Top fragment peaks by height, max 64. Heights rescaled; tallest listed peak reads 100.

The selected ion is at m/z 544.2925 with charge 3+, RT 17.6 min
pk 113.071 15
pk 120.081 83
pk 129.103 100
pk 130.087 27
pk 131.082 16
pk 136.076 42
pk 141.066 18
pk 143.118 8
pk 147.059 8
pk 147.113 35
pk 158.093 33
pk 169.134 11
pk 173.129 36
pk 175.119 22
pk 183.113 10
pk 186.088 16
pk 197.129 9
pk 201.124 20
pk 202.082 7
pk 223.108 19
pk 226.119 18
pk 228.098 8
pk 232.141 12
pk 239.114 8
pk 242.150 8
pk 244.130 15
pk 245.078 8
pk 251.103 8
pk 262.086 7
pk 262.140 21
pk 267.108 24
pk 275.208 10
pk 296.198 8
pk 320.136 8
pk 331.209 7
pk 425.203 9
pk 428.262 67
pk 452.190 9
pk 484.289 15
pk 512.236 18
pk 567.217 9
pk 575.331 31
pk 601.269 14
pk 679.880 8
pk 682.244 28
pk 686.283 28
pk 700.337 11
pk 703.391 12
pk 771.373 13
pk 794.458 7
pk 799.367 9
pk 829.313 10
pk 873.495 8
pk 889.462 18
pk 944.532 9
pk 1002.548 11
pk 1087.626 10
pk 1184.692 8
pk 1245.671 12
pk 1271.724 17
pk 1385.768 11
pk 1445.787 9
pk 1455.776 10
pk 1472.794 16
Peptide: NASLDKIDEELQKK
Probability: 0.99
Modifications: none | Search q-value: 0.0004 | Precursor neutral mass: 1629.856 Da
What each peak is: 129.10 -> y1-H2O | 130.09 -> y1-NH3 | 147.11 -> y1 | 158.09 -> a2 | 186.09 -> b2 | 275.21 -> y2 | 679.88 -> y11++ | 889.46 -> y7 | 1002.55 -> y8 | 1245.67 -> y10 | 1445.79 -> y12

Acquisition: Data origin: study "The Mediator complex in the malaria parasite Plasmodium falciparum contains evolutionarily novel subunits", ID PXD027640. Taxon: Plasmodium falciparum 3D7. Experimental condition: strain: 3D7; genotype: PfMed31 HA-tagged; treatment: bait: PfMed31-HA. Digestion protease: trypsin. Mass spectrometer: Q Exactive.